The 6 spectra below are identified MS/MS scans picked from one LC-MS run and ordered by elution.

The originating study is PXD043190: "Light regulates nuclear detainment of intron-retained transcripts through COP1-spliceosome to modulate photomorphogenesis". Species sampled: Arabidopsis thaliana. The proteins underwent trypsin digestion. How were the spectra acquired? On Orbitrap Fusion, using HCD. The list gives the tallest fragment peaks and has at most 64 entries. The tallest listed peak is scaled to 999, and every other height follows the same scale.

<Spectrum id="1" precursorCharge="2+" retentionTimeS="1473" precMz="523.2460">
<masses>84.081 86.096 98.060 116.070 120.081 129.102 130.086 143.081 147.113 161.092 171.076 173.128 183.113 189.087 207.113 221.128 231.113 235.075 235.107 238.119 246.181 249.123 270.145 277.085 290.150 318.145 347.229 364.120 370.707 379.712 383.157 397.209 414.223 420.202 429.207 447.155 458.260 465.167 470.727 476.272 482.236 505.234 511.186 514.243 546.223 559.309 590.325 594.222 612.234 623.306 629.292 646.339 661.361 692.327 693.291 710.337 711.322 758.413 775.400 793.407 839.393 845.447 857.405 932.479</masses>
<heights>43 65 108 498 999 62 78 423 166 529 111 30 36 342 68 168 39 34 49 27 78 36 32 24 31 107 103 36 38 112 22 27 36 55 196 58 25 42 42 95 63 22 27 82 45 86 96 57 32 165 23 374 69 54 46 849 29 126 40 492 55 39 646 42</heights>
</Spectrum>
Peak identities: y1 147.113 | y2 246.181 | y3 347.229 | y4 476.272 | y5 623.306 | y6 710.337 | y7 857.405 | y7²⁺ 429.207 | b2 189.087 | y1-H2O 129.102 | y1-NH3 130.086 | y4-H2O 458.260 | y5-CH4SO 559.309 | y6-CH4SO 646.339 | y6-H2O 692.327 | y7-CH4SO 793.407 | y7-H2O 839.393 | y7-CH4SO²⁺ 397.209 | y7-H2O²⁺ 420.202 | y8-H2O²⁺ 470.727 | b2-H2O 171.076 | b3-H2O 318.145 | a2 161.092 | parent-H2O²⁺ 514.243 | internal-FS-CO 207.113 | internal-TF-CO 221.128 | internal-TF-H2O 231.113 | internal-SM[+15.9949] 235.075 | internal-FS 235.107 | internal-TF 249.123 | internal-M[+15.9949]E 277.085 | internal-SM[+15.9949]E 364.120 | internal-SM[+15.9949]ET 465.167 | internal-FSM[+15.9949]E 511.186 | imm. K-NH3 84.081 | imm. F 120.081
Likeliest peptide: STFSM[+15.9949]ETVK
How sure: 99%
Alternative assignments: nothing close
Calculated monoisotopic mass: 1044.4798 Da
Precursor error: -2.2 ppm
Protein: AT4g30010/F6G3_40 (At4g30010, Q9SZV4)
Protein positions: 24-32
Measured neutral mass: 1044.477 Da

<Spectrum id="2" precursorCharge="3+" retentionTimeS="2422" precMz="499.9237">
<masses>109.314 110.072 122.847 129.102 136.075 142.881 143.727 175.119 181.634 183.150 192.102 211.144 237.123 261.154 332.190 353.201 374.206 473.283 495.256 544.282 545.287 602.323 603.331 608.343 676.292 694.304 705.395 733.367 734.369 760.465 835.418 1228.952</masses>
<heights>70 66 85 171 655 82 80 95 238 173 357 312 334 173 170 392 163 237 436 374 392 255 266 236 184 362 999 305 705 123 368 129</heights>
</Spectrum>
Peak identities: y2 261.154 | y3 332.190 | y4 495.256 | y5 608.343 | y6 705.395 | y6²⁺ 353.201 | b6 694.304 | y1-H2O 129.102 | b6-H2O 676.292 | internal-PL-CO 183.150 | internal-PL 211.144 | internal-PLY 374.206 | imm. Y 136.075
Likeliest peptide: YKEGDTVPLYANK
How sure: 99%
Alternative assignments: nothing close
Calculated monoisotopic mass: 1496.7511 Da
Precursor error: -1.2 ppm
Measured neutral mass: 1496.749 Da

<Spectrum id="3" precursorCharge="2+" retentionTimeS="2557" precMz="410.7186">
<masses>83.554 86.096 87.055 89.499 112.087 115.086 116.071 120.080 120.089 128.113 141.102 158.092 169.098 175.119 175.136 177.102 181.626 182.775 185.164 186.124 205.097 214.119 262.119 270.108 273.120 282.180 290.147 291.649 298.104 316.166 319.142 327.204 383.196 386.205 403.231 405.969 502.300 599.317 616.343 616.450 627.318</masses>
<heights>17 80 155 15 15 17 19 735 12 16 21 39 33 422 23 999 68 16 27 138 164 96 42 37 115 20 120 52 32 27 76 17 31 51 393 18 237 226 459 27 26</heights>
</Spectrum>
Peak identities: y1 175.119 | y2 290.147 | y3 403.231 | y4 502.300 | y5 616.343 | b2 205.097 | b3 319.142 | y1-NH3 158.092 | y2-NH3 273.120 | y3-NH3 386.205 | y5-NH3 599.317 | a2 177.102 | internal-NV-CO 186.124 | internal-NV 214.119 | internal-FN 262.119 | internal-NVI 327.204 | imm. L/I 86.096 | imm. N 87.055 | imm. R-NH3 112.087 | imm. F 120.080
Likeliest peptide: GFNVIDR
How sure: 99%
Alternative assignments: nothing close
Calculated monoisotopic mass: 819.4239 Da
Precursor error: -1.5 ppm
Protein: Peroxidase 22 (PER22, P24102)
Protein positions: 105-111
Measured neutral mass: 819.423 Da

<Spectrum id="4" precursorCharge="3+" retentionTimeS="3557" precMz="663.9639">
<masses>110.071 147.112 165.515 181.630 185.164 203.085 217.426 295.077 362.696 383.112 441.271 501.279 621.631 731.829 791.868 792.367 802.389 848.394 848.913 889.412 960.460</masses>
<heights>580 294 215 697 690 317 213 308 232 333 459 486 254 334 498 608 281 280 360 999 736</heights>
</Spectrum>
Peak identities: y4 501.279 | y6 802.389 | y7 889.412 | y8 960.460 | y13²⁺ 791.868 | y14²⁺ 848.394 | b2 295.077 | imm. H 110.071 | y13²⁺ M+1 792.367
Likeliest peptide: M[+15.9949]M[+15.9949]INEELHASWDQPTR
How sure: 90%
Alternative assignments: nothing close
Calculated monoisotopic mass: 1988.8720 Da
Precursor error: -1.1 ppm
Measured neutral mass: 1988.870 Da

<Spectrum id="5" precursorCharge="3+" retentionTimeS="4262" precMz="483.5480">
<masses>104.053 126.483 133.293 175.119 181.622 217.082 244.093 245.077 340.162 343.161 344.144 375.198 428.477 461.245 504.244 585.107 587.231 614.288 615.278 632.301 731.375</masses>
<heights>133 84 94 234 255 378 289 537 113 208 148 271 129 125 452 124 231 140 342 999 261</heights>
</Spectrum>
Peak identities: y1 175.119 | y3 375.198 | y4 504.244 | y5 632.301 | y6 731.375 | b2 245.077 | b3 344.144 | b5 587.231 | y5-H2O 614.288 | y5-NH3 615.278 | a2 217.082 | internal-DQ 244.093 | internal-VDQ 343.161 | imm. M 104.053
Likeliest peptide: DEVDQMVQEAER
How sure: 99%
Alternative assignments: nothing close
Calculated monoisotopic mass: 1447.6249 Da
Precursor error: -1.9 ppm
Measured neutral mass: 1447.622 Da

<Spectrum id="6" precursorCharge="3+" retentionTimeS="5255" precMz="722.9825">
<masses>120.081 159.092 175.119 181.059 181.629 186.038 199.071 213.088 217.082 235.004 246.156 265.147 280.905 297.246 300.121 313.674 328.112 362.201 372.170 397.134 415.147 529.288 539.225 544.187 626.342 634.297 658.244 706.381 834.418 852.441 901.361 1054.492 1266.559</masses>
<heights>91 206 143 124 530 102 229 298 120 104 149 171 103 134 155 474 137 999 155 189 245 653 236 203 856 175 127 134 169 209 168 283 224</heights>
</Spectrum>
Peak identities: y1 175.119 | y2 246.156 | y4 529.288 | y4²⁺ 265.147 | y5 626.342 | y5²⁺ 313.674 | y6²⁺ 362.201 | y7 852.441 | y9 1054.492 | y11 1266.559 | b2 217.082 | b8 901.361 | y7-H2O 834.418 | b2-H2O 199.071 | b3-H2O 328.112 | internal-PD 213.088 | internal-PDS 300.121 | internal-WAN 372.170 | internal-PDSD 415.147 | internal-PDSDE 544.187 | imm. W 159.092
Likeliest peptide: ESEPSWANPDSDEPPPWAR
How sure: 99%
Alternative assignments: nothing close
Calculated monoisotopic mass: 2165.9290 Da
Precursor error: -1.5 ppm
Measured neutral mass: 2165.926 Da